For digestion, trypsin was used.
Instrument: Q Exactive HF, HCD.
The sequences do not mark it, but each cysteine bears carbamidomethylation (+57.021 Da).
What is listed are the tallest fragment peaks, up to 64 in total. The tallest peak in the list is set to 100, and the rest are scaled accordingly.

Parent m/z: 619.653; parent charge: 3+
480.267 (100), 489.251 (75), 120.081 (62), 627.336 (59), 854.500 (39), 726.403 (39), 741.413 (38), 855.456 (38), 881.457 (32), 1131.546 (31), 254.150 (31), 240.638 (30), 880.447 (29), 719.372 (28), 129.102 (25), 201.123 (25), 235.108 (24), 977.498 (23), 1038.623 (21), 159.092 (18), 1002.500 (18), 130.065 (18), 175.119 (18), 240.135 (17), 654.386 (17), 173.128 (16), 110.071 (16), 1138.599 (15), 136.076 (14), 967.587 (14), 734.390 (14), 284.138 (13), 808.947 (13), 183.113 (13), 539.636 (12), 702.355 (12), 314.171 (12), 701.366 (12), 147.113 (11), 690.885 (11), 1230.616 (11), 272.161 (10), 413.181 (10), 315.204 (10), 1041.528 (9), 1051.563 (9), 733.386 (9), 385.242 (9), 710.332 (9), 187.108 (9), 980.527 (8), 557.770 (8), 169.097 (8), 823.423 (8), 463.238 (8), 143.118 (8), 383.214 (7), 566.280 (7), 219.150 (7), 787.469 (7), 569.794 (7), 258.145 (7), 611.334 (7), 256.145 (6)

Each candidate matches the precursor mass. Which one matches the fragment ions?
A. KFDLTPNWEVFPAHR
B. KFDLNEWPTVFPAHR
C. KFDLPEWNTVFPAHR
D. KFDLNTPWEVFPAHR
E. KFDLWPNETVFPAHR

Answer: D
Number of matched b and y ions: 13 for A, 10 for B, 10 for C, 15 for D and 10 for E.

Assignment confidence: 99%
Assigned peaks: imm(H) at 110.071, imm(F) at 120.081, imm(W) at 159.092, internal PA at 169.097, y1+ at 175.119, y4++ at 240.638, internal PW-CO at 256.145, internal PW at 284.138, y5++ at 314.171, y3+ at 383.214, internal PWE at 413.181, y4-NH3+ at 463.238, y4+ at 480.267, b9-NH3++ at 557.770, b9++ at 566.280, y9++ at 569.794, y5+ at 627.336, b6-H2O+ at 701.366, b6+ at 719.372, y6+ at 726.403, y7+ at 855.456, b8+ at 1002.500, y8+ at 1041.528, b9+ at 1131.546, b10+ at 1230.616
Likely co-fragmented peptide: DFPGIETFEGK/2 at m/z 620.30, with y1+ at 147.113, y6+ at 710.332, y7+ at 823.423, y8+ at 880.447, y9+ at 977.498